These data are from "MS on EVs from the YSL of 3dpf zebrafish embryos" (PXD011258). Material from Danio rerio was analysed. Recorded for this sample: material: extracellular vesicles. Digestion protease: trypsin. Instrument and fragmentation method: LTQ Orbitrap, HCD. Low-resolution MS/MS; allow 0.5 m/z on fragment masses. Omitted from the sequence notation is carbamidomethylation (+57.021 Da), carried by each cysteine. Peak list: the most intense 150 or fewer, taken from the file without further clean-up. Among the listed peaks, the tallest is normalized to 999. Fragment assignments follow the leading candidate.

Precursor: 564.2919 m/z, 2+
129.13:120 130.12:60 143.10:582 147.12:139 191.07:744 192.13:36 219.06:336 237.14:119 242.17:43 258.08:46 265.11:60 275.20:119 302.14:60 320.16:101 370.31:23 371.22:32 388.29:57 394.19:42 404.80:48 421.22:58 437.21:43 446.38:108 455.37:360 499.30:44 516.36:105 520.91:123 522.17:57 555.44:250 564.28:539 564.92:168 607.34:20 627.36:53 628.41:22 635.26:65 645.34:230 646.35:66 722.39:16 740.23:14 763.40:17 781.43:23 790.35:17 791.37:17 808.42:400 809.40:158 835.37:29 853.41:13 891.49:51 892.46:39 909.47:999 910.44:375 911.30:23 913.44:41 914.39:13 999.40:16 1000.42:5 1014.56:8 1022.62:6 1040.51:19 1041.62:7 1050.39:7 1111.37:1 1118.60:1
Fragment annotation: 147.12 -> y1 +K, 275.20 -> y2 +K, 388.29 -> y3 +L, 516.36 -> y4 +Q, 645.34 -> y5 +E, 808.42 -> y6 +Y, 404.80 -> y6^2+, 909.47 -> y7 +T, 455.37 -> y7^2+, 520.91 -> y8^2+ +M, 219.06 -> b2 +SM, 320.16 -> b3 +T, 740.23 -> b6 +YEQ, 853.41 -> b7 +L, 129.13 -> y1-18, 258.08 -> y2-17, 370.31 -> y3-18, 371.22 -> y3-17, 499.30 -> y4-17, 627.36 -> y5-18, 891.49 -> y7-18, 446.38 -> y7-18^2+, 302.14 -> b3-18, 835.37 -> b7-18, 191.07 -> a2, 555.44 -> precursor-18^2+, 646.35 -> y5 iso1, 809.40 -> y6 iso1, 910.44 -> y7 iso1
Candidate: SMTYEQLKK [0.99]
Mods: none; Molecular formula: C49H82N12O16S; Precursor error: +0.0 ppm; Explained intensity: 70%; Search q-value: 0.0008; Observed mass: 1126.569 Da; Termini: one end was not made by the enzyme